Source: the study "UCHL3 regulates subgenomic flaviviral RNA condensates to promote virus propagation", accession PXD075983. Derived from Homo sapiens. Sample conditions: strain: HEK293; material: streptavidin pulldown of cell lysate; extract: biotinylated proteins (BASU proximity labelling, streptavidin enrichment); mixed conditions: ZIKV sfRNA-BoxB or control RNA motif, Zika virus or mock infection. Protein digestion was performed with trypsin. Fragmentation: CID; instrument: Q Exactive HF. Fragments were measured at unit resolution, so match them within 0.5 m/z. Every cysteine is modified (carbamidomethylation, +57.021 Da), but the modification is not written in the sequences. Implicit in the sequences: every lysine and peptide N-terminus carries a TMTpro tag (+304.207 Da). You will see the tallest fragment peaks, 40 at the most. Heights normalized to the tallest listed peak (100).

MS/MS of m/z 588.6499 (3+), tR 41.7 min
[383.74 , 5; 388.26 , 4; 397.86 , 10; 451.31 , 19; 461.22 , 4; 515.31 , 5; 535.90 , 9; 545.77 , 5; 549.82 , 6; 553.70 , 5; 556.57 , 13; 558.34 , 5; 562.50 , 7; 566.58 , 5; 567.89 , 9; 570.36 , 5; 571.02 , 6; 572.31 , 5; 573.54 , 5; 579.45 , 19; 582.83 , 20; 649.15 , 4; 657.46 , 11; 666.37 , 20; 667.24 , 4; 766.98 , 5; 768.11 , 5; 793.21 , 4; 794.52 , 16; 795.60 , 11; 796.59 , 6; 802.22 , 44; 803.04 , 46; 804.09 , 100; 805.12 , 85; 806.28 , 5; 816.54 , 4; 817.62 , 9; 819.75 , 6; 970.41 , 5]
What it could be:
#1 RGFEGSCSQK, 0.99
Molecular formula: C62[13C]14H124N18[15N]4O23S | Monoisotopic mass: 1762.9281 Da | Mass error: -0.2 ppm | Intensity explained: 23% | Bond coverage: 4 of 9 | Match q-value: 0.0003 | Protein's organism: Homo sapiens | Precursor neutral mass: 1762.928 Da | Residues whose order the peaks leave open: R1-E4, G5-C7
Assignments:
* 451.31 = y1
* 579.45 = y2
* 666.37 = y3
* 970.41 = y6
* 794.52 = b4
* 397.86 = b4^2+
* 549.82 = b7^2+
* 657.46 = b9^2+
* 582.83 = precursor-18^3+
* 667.24 = y3 13C